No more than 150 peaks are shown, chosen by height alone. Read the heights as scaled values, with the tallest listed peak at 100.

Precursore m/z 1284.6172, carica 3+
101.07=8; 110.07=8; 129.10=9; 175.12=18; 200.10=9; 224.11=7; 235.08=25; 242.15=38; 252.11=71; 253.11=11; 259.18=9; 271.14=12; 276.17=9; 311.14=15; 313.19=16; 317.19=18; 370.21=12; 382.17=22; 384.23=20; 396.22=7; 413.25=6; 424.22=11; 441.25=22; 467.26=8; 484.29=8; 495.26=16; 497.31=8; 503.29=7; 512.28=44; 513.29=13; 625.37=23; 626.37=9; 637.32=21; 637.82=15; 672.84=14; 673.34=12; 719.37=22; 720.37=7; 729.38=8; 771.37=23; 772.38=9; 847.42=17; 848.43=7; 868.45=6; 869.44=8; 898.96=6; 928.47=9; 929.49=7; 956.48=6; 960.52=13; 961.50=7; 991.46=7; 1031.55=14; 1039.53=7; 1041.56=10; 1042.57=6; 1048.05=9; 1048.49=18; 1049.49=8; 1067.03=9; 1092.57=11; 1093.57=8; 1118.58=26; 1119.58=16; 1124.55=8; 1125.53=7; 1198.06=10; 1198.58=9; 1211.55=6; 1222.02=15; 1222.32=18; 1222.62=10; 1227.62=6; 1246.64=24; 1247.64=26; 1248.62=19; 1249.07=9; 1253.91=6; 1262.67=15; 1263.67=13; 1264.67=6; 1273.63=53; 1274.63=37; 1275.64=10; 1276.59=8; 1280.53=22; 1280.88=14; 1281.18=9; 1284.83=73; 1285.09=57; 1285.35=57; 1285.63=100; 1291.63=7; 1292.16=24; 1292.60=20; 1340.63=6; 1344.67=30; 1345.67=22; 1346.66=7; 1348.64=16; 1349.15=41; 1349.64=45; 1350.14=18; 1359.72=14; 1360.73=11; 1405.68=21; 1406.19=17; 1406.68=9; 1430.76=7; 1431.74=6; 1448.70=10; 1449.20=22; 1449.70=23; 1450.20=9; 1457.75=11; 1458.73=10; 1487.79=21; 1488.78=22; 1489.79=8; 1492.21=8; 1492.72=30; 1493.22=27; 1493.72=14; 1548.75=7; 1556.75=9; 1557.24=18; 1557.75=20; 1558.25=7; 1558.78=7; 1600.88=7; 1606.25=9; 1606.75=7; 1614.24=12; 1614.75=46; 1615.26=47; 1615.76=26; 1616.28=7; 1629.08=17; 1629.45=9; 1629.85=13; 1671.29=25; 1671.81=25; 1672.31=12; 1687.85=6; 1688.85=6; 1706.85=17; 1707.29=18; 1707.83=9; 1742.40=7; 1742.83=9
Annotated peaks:
1273.63,y12
1349.64,y25^2 13C2
512.28,b6
1349.15,y25^2 13C
242.15,b3
1274.63,y12 13C
1344.67,y13
625.37,b7
771.37,y7
1449.70,y27^2 13C2
441.25,b5
1345.67,y13 13C
1449.20,y27^2 13C
637.32,y12^2
384.23,int. ALQA
317.19,y3
1048.49,y10
1350.14,y25^2 13C3
175.12,y1
495.26,b6-NH3
1348.64,y25^2
313.19,int. ALQ
637.82,y12^2 13C
672.84,y13^2
513.29,b6 13C
271.14,int. QAA
673.34,y13^2 13C
370.21,b4
1614.24,y30^2
424.22,b5-NH3
1457.75,y14
1275.64,y12 13C2
1448.70,y27^2
1450.20,y27^2 13C3
772.38,y7 13C
626.37,b7 13C
869.44,b9
729.38,y14^2
484.29,a6
1049.49,y10 13C
1492.21,y28^2
101.07,a2
1291.63,y24^2
991.46,y9
1346.66,y13 13C2
1688.85,y16 13C
413.25,a5
1340.63,b14-NH3
1687.85,y16
Potential peptides: {"GALQAAIDESSINSTFDELSDMVIAPKGGYPNQDAAR": "99%"}
Chemical formula: C164H259N45O60S
Neutral mass: 3850.830 Da
Stretches of unproven order: G1-L3, D8-E9, S11-I12, S14-D21, M22-V23, P26-K27, G29-Y30, P31-D34

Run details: The biological source of the sample is Akkermansia muciniphila ATCC BAA-835. Sample conditions: strain: MucT (ATCC BAA-835); material: cells; medium: basal medium; treatment: vehicle control; time: 21 h. Enzyme: trypsin. Note that the data were acquired on Orbitrap Exploris 480 with HCD fragmentation.